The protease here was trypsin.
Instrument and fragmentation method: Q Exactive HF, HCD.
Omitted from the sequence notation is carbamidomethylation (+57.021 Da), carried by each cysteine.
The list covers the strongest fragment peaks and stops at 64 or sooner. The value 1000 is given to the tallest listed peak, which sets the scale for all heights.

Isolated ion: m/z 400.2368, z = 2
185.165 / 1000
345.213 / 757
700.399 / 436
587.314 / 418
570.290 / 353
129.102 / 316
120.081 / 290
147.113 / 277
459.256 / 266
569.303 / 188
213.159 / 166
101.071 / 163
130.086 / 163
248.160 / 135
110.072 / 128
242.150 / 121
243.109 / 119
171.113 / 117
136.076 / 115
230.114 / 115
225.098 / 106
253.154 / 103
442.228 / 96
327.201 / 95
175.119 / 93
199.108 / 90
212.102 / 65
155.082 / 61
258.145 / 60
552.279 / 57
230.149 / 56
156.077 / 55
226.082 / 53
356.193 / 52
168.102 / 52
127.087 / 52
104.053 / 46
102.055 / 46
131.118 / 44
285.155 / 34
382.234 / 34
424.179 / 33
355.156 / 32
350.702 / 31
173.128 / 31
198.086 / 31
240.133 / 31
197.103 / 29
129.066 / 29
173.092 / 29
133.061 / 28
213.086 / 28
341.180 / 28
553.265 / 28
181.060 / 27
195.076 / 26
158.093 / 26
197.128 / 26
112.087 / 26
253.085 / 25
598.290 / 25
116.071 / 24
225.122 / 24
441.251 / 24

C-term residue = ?
That is lysine (K).

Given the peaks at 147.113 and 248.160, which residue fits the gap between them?
The residue matching the gap of 101.047 is threonine (T), residue mass 101.048.

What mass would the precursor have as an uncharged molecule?
798.459 Da; that is (m/z − 1.00728) times 2.

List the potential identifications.
VLQNPTK (99%)

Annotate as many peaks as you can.
imm. Q 101.071, y1-H2O 129.102, y1-NH3 130.086, y1 147.113, int. PT-CO 171.113, a2 185.165, int. PT 199.108, int. NP 212.102, b2 213.159, y2-H2O 230.149, int. LQ 242.150, int. QN 243.109, y2 248.160, y5-H2O²⁺ 285.155, y3-H2O 327.201, y3 345.213, y6²⁺ 350.702, int. LQN 356.193, y4-NH3 442.228, y4 459.256, y5-H2O 569.303, y5-NH3 570.290, y5 587.314, y6 700.399

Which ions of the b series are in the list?
b2.

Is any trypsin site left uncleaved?
Missed cleavages: none.

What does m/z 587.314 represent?
m/z 587.314 is due to y5, that is, the last 5 residues (QNPTK), charge 1+.

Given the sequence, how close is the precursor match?
The theoretical value, m/z 400.2373, yields a relative error of -1.1 ppm.